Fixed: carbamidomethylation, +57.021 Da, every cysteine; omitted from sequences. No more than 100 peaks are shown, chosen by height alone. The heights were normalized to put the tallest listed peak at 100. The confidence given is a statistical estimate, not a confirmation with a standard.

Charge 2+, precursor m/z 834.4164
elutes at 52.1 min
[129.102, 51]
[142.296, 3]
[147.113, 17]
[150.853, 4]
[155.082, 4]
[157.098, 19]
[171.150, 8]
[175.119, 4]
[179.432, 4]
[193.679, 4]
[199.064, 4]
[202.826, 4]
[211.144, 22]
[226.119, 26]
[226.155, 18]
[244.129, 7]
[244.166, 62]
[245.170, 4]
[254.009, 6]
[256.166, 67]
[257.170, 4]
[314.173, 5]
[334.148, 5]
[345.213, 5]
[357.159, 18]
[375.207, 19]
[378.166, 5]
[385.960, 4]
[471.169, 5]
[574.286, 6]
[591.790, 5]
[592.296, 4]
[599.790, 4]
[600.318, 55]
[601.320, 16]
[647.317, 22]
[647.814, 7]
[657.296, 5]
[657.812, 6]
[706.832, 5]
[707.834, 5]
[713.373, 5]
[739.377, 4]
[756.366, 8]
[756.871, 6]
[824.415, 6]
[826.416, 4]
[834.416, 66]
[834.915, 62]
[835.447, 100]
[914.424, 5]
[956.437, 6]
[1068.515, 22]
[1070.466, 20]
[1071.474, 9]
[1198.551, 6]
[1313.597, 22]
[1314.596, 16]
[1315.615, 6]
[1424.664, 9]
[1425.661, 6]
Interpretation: GVVVDKDMSHPQMPK
P(correct): 99%
Molecular formula: C71H118N20O22S2 | Backbone bonds with an ion: 11 of 14 | Observed mass: 1666.818 Da
Assignments:
147.113,y1
244.166,y2
375.207,y3
600.318,y5
824.415,y7
1070.466,y9
599.790,y10^2+
1313.597,y11
657.296,y11^2+
706.832,y12^2+
756.366,y13^2+
157.098,b2
256.166,b3
713.373,b7
1068.515,b10
647.317,b12^2+
1424.664,b13
226.155,y2-H2O
826.416,b8-H2O
914.424,b9-NH3
574.286,b11-H2O^2+
129.102,a2
834.416,parent^2+
226.119,PQ internal
244.129,DK internal
314.173,VVD internal
357.159,PQM internal
471.169,DMSH internal
245.170,y2 iso1
257.170,b3 iso1
601.320,y5 iso1
647.814,b12^2+ iso1
756.871,y13^2+ iso1
834.915,parent^2+ iso1
1071.474,y9 iso1
1314.596,y11 iso1
1425.661,b13 iso1

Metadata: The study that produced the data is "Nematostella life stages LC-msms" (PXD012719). Organism(s): Nematostella vectensis. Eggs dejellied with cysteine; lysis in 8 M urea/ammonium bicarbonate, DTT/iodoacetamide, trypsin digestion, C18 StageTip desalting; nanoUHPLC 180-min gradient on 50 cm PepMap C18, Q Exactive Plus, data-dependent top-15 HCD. The protease here was trypsin. Frag. method: HCD.